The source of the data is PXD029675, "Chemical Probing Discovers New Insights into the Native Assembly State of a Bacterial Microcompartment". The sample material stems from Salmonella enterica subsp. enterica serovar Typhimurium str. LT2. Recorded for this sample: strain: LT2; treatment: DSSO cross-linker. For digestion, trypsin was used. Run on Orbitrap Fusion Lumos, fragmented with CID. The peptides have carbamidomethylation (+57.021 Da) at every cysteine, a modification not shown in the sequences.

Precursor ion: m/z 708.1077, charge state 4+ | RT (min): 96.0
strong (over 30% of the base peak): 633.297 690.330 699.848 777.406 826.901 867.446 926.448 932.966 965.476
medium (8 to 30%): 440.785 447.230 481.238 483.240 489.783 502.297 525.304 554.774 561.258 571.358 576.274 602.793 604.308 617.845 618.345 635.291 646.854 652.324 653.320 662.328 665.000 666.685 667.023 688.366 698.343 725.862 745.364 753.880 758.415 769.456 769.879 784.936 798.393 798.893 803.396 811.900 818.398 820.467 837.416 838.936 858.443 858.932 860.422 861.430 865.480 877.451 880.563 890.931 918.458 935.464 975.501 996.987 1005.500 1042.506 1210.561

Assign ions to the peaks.
447.230 (y4) | 481.238 (y10++) | 554.774 (y11++) | 576.274 (y5) | 604.308 (y12++) | 633.297 (y6) | 688.366 (b7-H2O) | 745.364 (y15-NH3++) | 753.880 (y15++) | 803.396 (y8) | 837.416 (b8) | 838.936 (y17++) | 858.443 (y18-H2O++) | 858.932 (y18-NH3++) | 860.422 (y9) | 867.446 (y18++) | 932.966 (y19++) | 965.476 (b9) | 996.987 (y20++) | 1210.561 (b12)

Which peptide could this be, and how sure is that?
#1 ATIGSYIMQMGGLDALVFTGGIGENSAR, probability 90%

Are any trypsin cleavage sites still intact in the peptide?
No, none.

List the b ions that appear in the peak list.
b8, b9 and b12.